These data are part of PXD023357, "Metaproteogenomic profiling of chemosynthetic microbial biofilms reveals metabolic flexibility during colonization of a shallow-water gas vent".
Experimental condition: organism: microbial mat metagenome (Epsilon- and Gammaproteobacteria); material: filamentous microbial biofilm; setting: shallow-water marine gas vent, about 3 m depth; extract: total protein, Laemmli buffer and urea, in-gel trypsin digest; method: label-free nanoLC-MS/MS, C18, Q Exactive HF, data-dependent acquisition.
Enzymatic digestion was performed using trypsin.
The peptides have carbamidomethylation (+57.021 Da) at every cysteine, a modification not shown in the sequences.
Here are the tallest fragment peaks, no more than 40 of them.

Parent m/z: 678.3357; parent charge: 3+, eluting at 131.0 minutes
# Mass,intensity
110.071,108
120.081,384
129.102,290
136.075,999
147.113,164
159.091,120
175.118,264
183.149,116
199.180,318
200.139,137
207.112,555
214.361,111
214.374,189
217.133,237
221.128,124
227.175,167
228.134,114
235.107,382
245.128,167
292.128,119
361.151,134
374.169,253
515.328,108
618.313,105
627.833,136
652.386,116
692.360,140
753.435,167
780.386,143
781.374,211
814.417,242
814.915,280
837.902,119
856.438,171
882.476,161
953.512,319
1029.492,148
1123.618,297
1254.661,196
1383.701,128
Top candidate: YAGNPFEMGLAE[Methyl]AH[Oxidation]QVLR - weak
Observed mass: 2031.985 Da
Annotated peaks: {"175.12": "y1+", "515.33": "y4+", "882.48": "y7+", "953.51": "y8+", "1123.62": "y10+", "1254.66": "y11+", "627.83": "y11++", "1383.70": "y12+", "692.36": "y12++", "814.42": "y14++", "235.11": "b2+", "292.13": "b3+", "207.11": "a2+", "200.14": "internal QV-CO", "217.13": "internal PF-CO", "228.13": "internal QV", "245.13": "internal PF", "374.17": "internal PFE", "110.07": "imm. H", "120.08": "imm. F", "136.08": "imm. Y", "814.92": "y14++ isotope"}